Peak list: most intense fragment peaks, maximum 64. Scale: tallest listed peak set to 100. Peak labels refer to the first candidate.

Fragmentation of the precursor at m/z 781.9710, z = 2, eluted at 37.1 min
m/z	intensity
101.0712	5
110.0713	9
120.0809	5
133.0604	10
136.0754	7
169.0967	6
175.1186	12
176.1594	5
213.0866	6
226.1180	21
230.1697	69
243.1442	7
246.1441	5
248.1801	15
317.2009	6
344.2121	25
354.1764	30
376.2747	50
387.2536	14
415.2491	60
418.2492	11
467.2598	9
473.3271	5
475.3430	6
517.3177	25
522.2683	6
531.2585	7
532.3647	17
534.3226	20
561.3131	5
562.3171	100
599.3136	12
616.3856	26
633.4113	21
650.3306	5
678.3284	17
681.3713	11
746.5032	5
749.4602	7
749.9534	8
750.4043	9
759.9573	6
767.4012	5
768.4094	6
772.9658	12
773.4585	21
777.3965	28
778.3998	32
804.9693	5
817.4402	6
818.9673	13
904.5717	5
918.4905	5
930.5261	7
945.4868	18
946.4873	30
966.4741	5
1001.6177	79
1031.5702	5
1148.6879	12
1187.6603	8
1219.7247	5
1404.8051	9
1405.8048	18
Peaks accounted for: 120.0809 (imm F), 230.1697 (whole tag), 344.2121 (b1), 376.2747 (y1), 387.2536 (a2), 415.2491 (b2), 475.3430 (y2), 532.3647 (y3), 534.3226 (a3), 562.3171 (b3), 616.3856 (y4-NH3), 633.4113 (y4), 746.5032 (y5), 772.9658 (precursor-H2O 2+), 773.4585 (precursor-NH3 2+), 817.4402 (b6), 904.5717 (y7), 930.5261 (b7), 1001.6177 (y8), 1031.5702 (b8), 1148.6879 (y9), 1187.6603 (b10), 1219.7247 (y10)
Hits:
* (tmt)-NAFPGTITGVK(tmt), 99%
Modifications: a TMT 6/10/11-plex tag on the N-terminus and a TMT 6/10/11-plex tag on K11 | Formula: C66[13C]8H121N15[15N]2O19 | Intensity explained: 56% | Source protein: Molybdenum-pterin-binding protein (DQK91_11315, A0A6P1ZGM8) | Position in protein: 327-337 | Neutral mass: 1561.927 Da

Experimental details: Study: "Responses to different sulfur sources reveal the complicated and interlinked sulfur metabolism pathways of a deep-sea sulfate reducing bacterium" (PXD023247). Material from Oceanidesulfovibrio marinus was analysed. Sample conditions: run type: fraction series; strain: CS1; material: cells. Proteolysis was carried out with trypsin. How were the spectra acquired? On Q Exactive Plus, using HCD.